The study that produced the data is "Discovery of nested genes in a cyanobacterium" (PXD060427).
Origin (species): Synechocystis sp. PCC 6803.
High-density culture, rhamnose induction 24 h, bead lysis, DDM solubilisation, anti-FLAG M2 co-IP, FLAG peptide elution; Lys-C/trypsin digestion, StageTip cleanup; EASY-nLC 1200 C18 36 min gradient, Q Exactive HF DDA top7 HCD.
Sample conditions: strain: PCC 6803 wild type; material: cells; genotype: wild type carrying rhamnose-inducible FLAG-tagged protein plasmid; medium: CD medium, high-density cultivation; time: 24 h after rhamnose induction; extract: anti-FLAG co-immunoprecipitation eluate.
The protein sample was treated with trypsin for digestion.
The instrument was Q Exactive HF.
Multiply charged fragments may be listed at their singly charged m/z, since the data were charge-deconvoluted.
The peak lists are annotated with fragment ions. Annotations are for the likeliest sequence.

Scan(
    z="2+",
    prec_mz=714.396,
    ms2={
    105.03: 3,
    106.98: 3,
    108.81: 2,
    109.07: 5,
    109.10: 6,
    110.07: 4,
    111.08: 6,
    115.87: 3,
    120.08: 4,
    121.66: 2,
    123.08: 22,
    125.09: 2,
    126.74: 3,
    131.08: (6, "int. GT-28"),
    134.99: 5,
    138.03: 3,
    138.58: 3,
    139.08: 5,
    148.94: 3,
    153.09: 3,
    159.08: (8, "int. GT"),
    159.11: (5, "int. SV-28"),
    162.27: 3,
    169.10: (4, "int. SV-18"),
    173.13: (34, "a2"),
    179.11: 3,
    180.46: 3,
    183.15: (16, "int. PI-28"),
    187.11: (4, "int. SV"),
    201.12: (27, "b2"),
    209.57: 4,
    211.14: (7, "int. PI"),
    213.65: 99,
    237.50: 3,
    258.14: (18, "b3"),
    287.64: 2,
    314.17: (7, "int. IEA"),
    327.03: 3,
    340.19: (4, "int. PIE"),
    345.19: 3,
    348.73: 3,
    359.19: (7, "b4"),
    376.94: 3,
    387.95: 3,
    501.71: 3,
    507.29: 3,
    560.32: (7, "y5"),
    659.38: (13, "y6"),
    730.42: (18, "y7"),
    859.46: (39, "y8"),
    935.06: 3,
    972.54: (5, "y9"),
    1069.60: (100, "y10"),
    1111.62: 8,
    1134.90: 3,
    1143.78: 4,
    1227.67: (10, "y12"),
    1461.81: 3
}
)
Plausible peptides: {"SLGTPIEAVAQSVR": "almost certain"}
Formula: C61H106N18O21; Calculated monoisotopic mass: 1426.7780 Da; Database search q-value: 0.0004; Protein match: Allophycocyanin alpha chain (apcA, Q01951); Measured neutral mass: 1426.777 Da